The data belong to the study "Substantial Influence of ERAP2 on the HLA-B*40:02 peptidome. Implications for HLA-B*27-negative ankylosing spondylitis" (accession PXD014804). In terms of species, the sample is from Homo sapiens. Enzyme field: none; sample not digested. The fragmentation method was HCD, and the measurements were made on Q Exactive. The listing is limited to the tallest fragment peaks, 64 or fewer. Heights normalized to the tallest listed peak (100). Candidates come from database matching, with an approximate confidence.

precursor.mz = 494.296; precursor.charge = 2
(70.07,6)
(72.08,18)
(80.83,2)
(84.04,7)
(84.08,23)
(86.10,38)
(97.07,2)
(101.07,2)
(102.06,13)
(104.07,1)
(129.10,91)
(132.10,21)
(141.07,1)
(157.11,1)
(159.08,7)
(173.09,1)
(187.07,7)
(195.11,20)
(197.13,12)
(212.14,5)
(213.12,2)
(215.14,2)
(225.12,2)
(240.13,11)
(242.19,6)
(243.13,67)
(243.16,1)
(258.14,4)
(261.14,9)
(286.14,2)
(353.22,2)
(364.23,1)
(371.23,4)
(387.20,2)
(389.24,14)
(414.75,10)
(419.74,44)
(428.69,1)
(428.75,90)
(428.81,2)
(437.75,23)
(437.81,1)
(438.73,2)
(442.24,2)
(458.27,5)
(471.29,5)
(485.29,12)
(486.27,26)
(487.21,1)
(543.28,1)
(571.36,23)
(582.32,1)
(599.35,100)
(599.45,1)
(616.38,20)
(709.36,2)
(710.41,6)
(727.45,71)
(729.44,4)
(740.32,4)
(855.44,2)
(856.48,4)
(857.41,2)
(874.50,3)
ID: RETVIKEL (0.70); ISRELKEI (0.25)
Precursor neutral mass: 986.577 Da
Identified fragments for the leading candidate: 132.10 = y1 | 261.14 = y2 | 389.24 = y3 | 387.20 = b3 | 486.27 = b4 | 599.35 = b5 | 727.45 = b6 | 364.23 = b6 2+ | 428.75 = b7 2+ | 243.13 = y2-H2O | 371.23 = y3-H2O | 582.32 = b5-NH3 | 710.41 = b6-NH3 | 419.74 = b7-H2O 2+ | 458.27 = a4 | 571.36 = a5 | 485.29 = precursor-H2O 2+ | 240.13 = internal-KE-H2O | 242.19 = internal-IK | 258.14 = internal-KE | 72.08 = V immonium | 84.04 = E-H2O immonium | 84.08 = K-NH3 immonium | 86.10 = L/I immonium | 102.06 = E immonium